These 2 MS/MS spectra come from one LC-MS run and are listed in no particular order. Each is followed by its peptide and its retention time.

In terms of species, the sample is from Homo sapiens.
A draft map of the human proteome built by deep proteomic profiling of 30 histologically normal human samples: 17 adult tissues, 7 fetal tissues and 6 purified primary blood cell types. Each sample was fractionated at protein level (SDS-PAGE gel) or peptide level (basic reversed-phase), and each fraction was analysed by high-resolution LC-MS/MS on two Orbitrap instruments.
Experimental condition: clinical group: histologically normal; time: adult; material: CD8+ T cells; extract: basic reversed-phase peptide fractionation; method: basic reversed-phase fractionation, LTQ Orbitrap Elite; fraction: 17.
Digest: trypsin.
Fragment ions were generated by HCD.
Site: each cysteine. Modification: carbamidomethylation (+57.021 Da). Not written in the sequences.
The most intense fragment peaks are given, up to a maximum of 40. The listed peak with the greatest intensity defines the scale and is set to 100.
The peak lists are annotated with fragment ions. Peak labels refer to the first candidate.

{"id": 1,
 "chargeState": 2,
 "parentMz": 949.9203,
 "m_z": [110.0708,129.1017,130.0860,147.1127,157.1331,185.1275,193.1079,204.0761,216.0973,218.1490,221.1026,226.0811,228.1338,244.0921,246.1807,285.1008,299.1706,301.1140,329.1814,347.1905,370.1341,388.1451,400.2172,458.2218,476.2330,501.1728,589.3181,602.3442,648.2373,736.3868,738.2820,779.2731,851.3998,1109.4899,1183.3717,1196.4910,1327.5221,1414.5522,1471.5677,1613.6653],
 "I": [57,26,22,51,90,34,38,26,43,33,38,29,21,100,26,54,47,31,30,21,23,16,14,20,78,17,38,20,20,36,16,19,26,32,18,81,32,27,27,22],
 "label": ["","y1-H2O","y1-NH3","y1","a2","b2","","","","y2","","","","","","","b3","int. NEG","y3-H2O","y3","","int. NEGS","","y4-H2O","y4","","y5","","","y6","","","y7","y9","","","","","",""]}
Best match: AINEGSMSEEDFIEEAK
Reliability: confident, 99%
RT: 58.8 min

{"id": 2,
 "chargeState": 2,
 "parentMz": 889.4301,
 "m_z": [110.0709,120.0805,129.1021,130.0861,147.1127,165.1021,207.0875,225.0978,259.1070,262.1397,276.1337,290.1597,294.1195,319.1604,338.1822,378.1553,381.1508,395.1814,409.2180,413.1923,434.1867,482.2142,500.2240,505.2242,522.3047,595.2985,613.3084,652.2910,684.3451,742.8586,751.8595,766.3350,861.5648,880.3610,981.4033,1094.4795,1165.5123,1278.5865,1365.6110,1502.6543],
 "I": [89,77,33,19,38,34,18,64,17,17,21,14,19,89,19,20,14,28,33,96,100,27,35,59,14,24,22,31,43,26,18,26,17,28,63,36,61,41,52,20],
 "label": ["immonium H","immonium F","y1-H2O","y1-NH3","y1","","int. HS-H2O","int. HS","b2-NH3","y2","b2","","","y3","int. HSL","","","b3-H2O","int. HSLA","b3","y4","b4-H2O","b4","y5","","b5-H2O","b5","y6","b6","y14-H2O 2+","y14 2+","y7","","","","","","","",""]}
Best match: FQHSLAITNNFAN[Deamidated]GDK
Reliability: confident, 99%
RT: 47.1 min